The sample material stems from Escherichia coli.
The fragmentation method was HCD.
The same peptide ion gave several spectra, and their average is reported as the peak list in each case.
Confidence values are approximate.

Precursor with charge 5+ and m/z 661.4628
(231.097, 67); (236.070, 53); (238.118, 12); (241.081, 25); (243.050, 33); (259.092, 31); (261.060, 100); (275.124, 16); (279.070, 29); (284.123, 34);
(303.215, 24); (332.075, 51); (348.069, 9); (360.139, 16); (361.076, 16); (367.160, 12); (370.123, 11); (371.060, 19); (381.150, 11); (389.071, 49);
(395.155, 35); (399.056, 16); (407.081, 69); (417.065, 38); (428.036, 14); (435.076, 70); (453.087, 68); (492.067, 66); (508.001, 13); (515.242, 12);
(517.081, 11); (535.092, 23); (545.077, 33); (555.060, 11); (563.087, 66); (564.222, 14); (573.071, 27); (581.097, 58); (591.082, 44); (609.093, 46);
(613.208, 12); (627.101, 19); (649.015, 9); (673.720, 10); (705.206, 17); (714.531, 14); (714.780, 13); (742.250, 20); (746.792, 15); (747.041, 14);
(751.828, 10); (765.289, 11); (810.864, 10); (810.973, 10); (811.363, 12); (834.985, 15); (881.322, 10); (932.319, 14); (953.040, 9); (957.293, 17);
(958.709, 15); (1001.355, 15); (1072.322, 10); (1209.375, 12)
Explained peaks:
236.070,y2
284.123,b3-H2O
673.720,y11++
705.206,y6
742.250,y12++
765.289,y20+++
810.973,y21+++
932.319,y16++
957.293,y8
1072.322,y9
1209.375,y10
Rank 1: EATEEELAHGHVHGAHDHHHDHDHDGC[Carbamidomethyl]C[Carbamidomethyl]G
Conf.: strong, 90%
Modifications: carbamidomethylation on C27 and carbamidomethylation on C28
Calculated monoisotopic mass: 3302.2776 Da
Explained intensity: 13%
Species: Escherichia coli
Order taken from the database: E1-A8, G10-H13, G14-D17, H22-D23, H24-C27, C28-G29